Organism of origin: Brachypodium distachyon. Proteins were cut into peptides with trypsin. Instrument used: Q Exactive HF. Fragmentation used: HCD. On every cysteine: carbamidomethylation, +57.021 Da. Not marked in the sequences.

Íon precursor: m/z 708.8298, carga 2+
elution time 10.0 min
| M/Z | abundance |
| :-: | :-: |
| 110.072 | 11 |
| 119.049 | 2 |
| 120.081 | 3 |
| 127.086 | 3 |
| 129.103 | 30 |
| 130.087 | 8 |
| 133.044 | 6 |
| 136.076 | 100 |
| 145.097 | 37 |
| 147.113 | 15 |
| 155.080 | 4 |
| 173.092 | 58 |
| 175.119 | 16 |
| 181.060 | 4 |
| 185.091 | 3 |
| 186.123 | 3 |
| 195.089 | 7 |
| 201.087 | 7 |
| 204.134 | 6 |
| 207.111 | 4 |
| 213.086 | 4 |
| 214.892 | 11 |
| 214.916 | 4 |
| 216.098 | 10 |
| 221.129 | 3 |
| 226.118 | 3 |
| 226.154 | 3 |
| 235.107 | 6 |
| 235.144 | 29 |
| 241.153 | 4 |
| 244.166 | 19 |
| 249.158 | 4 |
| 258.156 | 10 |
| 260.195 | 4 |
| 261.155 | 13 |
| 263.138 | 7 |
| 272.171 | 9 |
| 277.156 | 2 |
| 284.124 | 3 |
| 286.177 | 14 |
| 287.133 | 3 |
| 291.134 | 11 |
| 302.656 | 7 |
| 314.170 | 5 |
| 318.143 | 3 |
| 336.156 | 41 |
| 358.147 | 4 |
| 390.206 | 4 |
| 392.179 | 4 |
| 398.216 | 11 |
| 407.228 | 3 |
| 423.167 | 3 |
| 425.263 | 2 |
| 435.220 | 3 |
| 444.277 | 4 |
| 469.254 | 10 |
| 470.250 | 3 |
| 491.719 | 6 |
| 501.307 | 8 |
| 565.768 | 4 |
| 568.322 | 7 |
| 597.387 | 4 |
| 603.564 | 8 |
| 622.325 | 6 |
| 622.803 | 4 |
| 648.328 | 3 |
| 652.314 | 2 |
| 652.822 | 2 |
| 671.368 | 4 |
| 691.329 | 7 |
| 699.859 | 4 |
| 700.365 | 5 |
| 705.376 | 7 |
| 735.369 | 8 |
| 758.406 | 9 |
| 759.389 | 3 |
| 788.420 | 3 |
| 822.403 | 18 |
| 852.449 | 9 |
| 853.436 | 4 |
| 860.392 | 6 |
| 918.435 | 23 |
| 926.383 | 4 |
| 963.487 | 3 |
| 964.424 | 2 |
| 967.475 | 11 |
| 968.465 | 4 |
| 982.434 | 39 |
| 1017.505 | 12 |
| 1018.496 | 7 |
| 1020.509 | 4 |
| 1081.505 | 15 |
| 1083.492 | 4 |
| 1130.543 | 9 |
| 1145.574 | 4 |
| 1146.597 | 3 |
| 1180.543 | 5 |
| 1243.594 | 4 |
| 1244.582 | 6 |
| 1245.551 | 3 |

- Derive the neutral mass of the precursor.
  1415.645 Da, i.e. (m/z − 1.00728) × 2.

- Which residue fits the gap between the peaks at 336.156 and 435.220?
  The observed gap, 99.064, agrees with the residue mass of valine (V), 99.068.

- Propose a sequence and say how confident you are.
  TAYVCSSM[Oxidation]GPSIK (secure, 99%)

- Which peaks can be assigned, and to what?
  y1 147.113 | y2 260.195 | y4 444.277 | y5 501.307 | y6 648.328 | y7 735.369 | y8 822.403 | y9 982.434 | y9(2+) 491.719 | y10 1081.505 | y11 1244.582 | b2 173.092 | b3 336.156 | b4 435.220 | y1-H2O 129.103 | y1-NH3 130.087 | y7-CH4SO 671.368 | y8-CH4SO 758.406 | y9-CH4SO 918.435 | y9-H2O 964.424 | y10-CH4SO 1017.505 | b2-H2O 155.080 | b3-H2O 318.143 | a2 145.097 | a4 407.228 | int PS 185.091 | int AY-CO 207.111 | int AY 235.107 | int YV-CO 235.144 | int YV 263.138 | int YVC 423.167 | imm(C(cam)) 133.044 | imm(Y) 136.076

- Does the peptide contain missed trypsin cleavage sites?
  Count: 0.

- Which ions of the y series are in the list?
  y1, y2, y4, y5, y6, y7, y8, y9, y10 and y11.

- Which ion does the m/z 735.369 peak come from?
  The peak at m/z 735.369 comes from y7, that is, the last 7 residues (SMGPSIK), charge 1+.